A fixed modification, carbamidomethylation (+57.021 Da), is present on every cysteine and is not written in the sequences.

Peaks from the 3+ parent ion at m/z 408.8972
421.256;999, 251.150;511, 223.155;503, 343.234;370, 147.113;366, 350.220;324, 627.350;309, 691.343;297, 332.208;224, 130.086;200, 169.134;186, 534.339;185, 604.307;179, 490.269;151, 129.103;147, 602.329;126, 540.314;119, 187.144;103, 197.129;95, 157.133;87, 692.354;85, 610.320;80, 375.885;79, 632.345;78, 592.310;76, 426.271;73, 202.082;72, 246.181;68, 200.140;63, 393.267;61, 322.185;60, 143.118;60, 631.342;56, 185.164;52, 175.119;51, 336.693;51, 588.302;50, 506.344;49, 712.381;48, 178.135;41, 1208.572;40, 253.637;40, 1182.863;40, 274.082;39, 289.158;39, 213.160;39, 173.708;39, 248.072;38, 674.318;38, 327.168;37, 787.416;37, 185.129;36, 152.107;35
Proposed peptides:
1. HIVALSNM(+15.99)PVK: 60%
2. HLVALSNM(+15.99)PVK: 35%
The sequence fits with Ile and with Leu.
Observed mass: 1223.670 Da
What each peak is (first sequence):
m/z 147.113: y1
m/z 246.181: y2
m/z 343.234: y3
m/z 490.269: y4
m/z 604.307: y5
m/z 691.343: y6
m/z 251.150: b2
m/z 350.220: b3
m/z 421.256: b4
m/z 534.339: b5
m/z 129.103: y1-H2O
m/z 130.086: y1-NH3
m/z 426.271: y4-CH4SO
m/z 540.314: y5-CH4SO
m/z 627.350: y6-CH4SO
m/z 674.318: y6-NH3
m/z 332.208: b3-H2O
m/z 223.155: a2
m/z 506.344: a5
m/z 157.133: int(AL-CO)
m/z 169.134: int(PV-CO)
m/z 185.129: int(AL)
m/z 185.164: int(IV-CO)
m/z 197.129: int(PV)
m/z 202.082: int(SN)
m/z 213.160: int(IV)

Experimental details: Species in the dataset: Ramazzottius varieornatus and Hypsibius exemplaris. The sample: material: storage cells; treatment: starved 48 h. Peptides were produced with trypsin as the protease. The mass spectrometer used was Orbitrap Exploris 480, with HCD as the fragmentation method.